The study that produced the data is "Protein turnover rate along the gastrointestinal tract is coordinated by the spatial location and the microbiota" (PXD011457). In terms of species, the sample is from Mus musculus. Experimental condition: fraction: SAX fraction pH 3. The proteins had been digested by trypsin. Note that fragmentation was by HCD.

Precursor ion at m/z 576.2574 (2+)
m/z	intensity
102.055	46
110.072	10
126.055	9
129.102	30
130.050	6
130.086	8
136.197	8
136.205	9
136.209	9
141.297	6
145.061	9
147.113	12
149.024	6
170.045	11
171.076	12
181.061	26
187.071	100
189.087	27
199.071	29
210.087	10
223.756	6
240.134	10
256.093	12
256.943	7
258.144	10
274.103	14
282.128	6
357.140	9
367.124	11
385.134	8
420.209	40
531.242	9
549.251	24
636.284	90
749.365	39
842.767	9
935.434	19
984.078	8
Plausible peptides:
1. ESGELSEGSEK | 0.99
Mods: none
Formula: C45H74N12O23
Calculated monoisotopic mass: 1150.4990 Da
Share of listed intensity explained: 74%
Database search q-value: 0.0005
Source protein: Proliferation marker protein Ki-67 (Mki67, E9PVX6)
Protein positions: 870-880
Organism: Mus musculus
Neutral mass: 1150.500 Da
Order not shown by the fragments: E1-S2, G8-E10
Identified fragments:
102.055	46	a_1
110.072	10	none
126.055	9	none
129.102	30	y_1-H2O
130.050	6	none
130.086	8	y_1-NH3
136.197	8	none
136.205	9	none
136.209	9	none
141.297	6	none
145.061	9	int(SG)
147.113	12	y_1
149.024	6	none
170.045	11	none
171.076	12	none
181.061	26	none
187.071	100	int(GE)
189.087	27	a_2
199.071	29	b_2-H2O
210.087	10	none
223.756	6	none
240.134	10	none
256.093	12	b_3-H2O
256.943	7	none
258.144	10	y_2-H2O
274.103	14	b_3
282.128	6	none
357.140	9	none
367.124	11	none
385.134	8	b_4-H2O
420.209	40	y_4
531.242	9	y_5-H2O
549.251	24	y_5
636.284	90	y_6
749.365	39	y_7
842.767	9	none
935.434	19	y_9
984.078	8	none